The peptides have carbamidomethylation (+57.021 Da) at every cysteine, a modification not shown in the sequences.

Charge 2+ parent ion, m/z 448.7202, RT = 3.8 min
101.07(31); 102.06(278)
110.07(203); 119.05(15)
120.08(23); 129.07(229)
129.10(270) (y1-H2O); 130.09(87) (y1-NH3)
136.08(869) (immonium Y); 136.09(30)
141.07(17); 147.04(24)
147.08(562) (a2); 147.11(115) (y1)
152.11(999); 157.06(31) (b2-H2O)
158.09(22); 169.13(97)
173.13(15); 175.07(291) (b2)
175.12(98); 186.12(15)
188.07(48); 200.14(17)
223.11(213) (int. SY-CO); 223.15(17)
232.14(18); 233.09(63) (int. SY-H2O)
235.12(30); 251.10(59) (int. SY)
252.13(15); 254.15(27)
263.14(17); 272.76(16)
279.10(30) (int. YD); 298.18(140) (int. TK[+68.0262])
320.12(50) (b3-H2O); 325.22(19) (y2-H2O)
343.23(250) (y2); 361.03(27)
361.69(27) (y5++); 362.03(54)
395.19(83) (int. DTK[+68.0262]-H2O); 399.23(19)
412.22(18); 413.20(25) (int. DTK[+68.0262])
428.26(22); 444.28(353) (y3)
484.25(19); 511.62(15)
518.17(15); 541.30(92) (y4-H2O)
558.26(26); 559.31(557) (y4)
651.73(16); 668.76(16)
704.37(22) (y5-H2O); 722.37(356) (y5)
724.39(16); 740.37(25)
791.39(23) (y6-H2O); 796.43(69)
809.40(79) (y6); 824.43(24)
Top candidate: SSYDTK[+68.0262]K
P(correct): 99%
Other contenders: none
Formula: C39H61N9O15; Calculated mass: 895.4287 Da; Intensity explained: 63%; Source protein: Chromosome partition protein MukB (mukB, Q8XDG0); Protein positions: 1026-1032; Measured neutral mass: 895.426 Da; Order not shown by the fragments: none

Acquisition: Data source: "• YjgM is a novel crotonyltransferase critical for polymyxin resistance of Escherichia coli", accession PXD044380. Organism(s): Escherichia coli. The sample: material: whole-cell protein; genotype: wild type; extract: crotonyl-lysine peptide enrichment. For digestion, trypsin was used. Instrument used: Q Exactive. Fragmentation used: HCD.